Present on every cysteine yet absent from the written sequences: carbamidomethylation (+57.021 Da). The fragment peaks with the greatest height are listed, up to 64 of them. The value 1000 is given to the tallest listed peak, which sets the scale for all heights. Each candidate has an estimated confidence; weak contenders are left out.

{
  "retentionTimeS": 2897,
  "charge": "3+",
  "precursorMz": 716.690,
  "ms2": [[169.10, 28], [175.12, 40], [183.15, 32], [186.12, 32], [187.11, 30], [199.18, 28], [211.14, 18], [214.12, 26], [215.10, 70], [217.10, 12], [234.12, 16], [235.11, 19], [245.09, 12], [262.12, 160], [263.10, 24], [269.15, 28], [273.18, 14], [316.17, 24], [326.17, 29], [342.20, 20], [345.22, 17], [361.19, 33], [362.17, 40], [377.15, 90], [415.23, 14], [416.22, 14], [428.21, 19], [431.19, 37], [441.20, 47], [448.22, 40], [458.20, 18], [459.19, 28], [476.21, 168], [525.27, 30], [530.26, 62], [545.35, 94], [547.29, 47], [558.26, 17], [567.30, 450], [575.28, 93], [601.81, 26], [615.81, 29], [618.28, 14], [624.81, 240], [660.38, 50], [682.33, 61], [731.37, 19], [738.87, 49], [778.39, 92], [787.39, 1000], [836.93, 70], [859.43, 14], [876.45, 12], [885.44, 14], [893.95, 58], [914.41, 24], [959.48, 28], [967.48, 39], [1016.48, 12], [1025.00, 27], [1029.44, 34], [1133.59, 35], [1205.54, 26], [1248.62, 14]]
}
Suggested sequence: VDFNVPLDN[Deamidated]GSITDDTRIR 0.99
PTMs: deamidation on N9; Theoretical neutral mass: 2147.0495 Da; Intensity explained: 87%; Cleavages seen: 13 of 18; Source protein: Phosphoglycerate kinase (pgk, P74421)
Fragment ions: 787.39 is y14(2+); 567.30 is y10(2+); 624.81 is y11(2+); 476.21 is b4; 262.12 is internal FN; 545.35 is y4; 575.28 is b5; 778.39 is y14-H2O(2+); 377.15 is internal DFN; 836.93 is y15(2+); 215.10 is b2; 682.33 is y12(2+); 893.95 is y16(2+); 660.38 is y5; 738.87 is y13(2+); 441.20 is internal PLDN[Deamidated]; 547.29 is a5; 175.12 is y1; 362.17 is b3; 448.22 is a4; 967.48 is y17(2+); 1133.59 is y10; 361.19 is internal FNV; 183.15 is internal PL-CO; 186.12 is internal NV-CO; 187.11 is a2; 326.17 is internal PLD; 615.81 is y11-H2O(2+); 459.19 is b4-NH3; 1025.00 is y18(2+); 214.12 is internal NV; 263.10 is internal DF; 235.11 is internal DF-CO; 458.20 is b4-H2O; 211.14 is internal PL; 558.26 is b5-NH3; 234.12 is internal FN-CO; 1248.62 is y11; 273.18 is y4(2+); 885.44 is y16-NH3(2+); 859.43 is y7-NH3; 1016.48 is y18-NH3(2+); 876.45 is y7

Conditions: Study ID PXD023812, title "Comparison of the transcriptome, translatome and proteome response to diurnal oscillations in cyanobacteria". Sample origin: Synechocystis sp. PCC 6803 substr. GT-I. The study asks why oscillating transcription under day-night cycles does not translate into oscillating protein levels in cyanobacteria. Synechocystis sp. PCC 6803 was grown in a turbidostat photobioreactor under an artificial sinusoidal day-night light regime and sampled at five diurnal time points in duplicate. The runs are the shotgun proteomics layer of a transcriptome, translatome and proteome comparison. The sample: strain: PCC 6803 substrain GT-I; material: cells; medium: BG-11; setting: turbidostat photobioreactor, artificial day-night light regime, 7% CO2. Digestion of the proteins employed trypsin. Instrument: Q Exactive HF (fragmentation by HCD).